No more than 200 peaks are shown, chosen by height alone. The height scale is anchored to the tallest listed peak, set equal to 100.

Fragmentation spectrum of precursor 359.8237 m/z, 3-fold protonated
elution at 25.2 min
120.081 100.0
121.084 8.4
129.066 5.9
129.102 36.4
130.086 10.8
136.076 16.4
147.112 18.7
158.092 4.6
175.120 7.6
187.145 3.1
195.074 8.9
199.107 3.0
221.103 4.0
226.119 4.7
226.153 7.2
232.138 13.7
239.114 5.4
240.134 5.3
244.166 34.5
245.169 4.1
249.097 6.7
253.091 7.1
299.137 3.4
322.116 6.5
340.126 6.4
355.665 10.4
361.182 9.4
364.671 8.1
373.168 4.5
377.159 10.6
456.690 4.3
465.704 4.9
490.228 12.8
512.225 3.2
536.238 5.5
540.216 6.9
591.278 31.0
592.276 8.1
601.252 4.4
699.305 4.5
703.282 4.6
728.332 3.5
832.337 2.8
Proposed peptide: FSDHTEEGR
Match confidence: almost certain, 99%
Elemental formula: C44H64N14O18
Calculated mass: 1076.4523 Da
Matched intensity: 49%
Bond coverage: 6 of 8
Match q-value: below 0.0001
Protein match: Flavin-containing monooxygenase 3 (Fmo3, Q9EQ76)
Residues: 43-51
Precursor neutral mass: 1076.449 Da
Order taken from the database: S2-D3
Matched peaks:
  175.120 y1
  232.138 y2
  490.228 y4
  591.278 y5
  728.332 y6
  364.671 y6(2+)
  465.704 y8(2+)
  158.092 y1-NH3
  355.665 y6-H2O(2+)
  456.690 y8-H2O(2+)
  221.103 internal-HT-H2O
  239.114 internal-HT
  322.116 internal-SDH-H2O
  340.126 internal-SDH
  120.081 imm. F
  121.084 imm. F iso1

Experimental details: Material from Rattus norvegicus was analysed. Cleavage enzyme: trypsin. The experiment used Q Exactive as its mass spectrometer.